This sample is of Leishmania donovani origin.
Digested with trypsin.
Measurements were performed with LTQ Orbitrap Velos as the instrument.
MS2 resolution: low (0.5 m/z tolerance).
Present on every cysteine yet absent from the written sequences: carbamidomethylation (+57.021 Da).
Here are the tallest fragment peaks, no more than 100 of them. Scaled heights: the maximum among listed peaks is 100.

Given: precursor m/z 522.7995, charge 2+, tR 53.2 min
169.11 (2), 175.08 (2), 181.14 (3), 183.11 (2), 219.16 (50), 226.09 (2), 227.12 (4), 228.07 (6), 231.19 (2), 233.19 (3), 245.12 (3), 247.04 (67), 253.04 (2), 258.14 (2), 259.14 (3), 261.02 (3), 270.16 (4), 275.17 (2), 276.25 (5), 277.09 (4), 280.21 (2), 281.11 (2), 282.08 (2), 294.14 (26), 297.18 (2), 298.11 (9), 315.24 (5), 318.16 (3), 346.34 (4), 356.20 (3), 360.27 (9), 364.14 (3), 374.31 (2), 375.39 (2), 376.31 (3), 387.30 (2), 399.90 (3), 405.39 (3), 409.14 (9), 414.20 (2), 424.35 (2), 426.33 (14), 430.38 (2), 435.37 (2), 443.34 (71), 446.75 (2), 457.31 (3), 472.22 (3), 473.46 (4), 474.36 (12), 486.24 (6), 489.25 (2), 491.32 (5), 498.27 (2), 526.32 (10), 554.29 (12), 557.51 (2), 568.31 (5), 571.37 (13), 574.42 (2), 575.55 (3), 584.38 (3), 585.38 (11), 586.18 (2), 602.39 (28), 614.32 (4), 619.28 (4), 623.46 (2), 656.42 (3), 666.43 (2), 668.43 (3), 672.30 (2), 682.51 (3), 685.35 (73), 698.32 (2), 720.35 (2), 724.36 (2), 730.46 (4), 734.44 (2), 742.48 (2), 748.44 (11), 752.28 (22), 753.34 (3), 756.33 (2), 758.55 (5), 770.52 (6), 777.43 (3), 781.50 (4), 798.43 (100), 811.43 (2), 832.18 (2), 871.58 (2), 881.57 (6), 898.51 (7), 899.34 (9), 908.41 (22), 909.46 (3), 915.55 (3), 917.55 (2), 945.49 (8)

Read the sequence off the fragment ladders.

The uncharged mass of the precursor at m/z 522.7995 (2+) is 1043.584 Da.

y-ion series, C-terminus onward, starting at 19.018 (water plus a proton):
y2 275.17: +256.15 = maybe K/Q + K/Q
y3 346.34: +71.17 = A
y4 443.34: +97.00 = P
y5 571.37: +128.03 = K/Q
y6 685.35: +113.98 = N
y7 798.43: +113.08 = L/I
y8 945.49: +147.06 = F
End of the y ladder to MH+: 99.10 = V

b fragments, read from the N-terminus, starting with one proton (1.007):
b2 247.04: +246.03 = a gap that fits D + M, or F + V, or M(+15.99) + V (order open)
b3 360.27: +113.23 = L/I
b4 474.36: +114.09 = N
b5 602.39: +128.03 = K/Q
b7 770.52: +168.13 = a gap that fits A + P (order open)
b8 898.51: +127.99 = K/Q
Whole peptide (MH+, less water) minus the last b ion: 128.07 = K/Q

The peptide that matches is VFLNQPAQK, with a calculated mass of 1043.576 Da. Caveat: nothing in these steps tells L from I or K from Q.

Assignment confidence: near certain, 99%
Ion assignments:
ion	m/z
a2	219.16
b2	247.04
y2	275.17
y3	346.34
b3	360.27
y4-NH3	426.33
y4	443.34
b4-NH3	457.31
b4	474.36
y5-NH3	554.29
y5	571.37
b5-H2O	584.38
b5-NH3	585.38
b5-NH3 M+1	586.18
b5	602.39
y6	685.35
b7	770.52
y7-NH3	781.50
y7	798.43
b8-NH3	881.57
b8	898.51
y8	945.49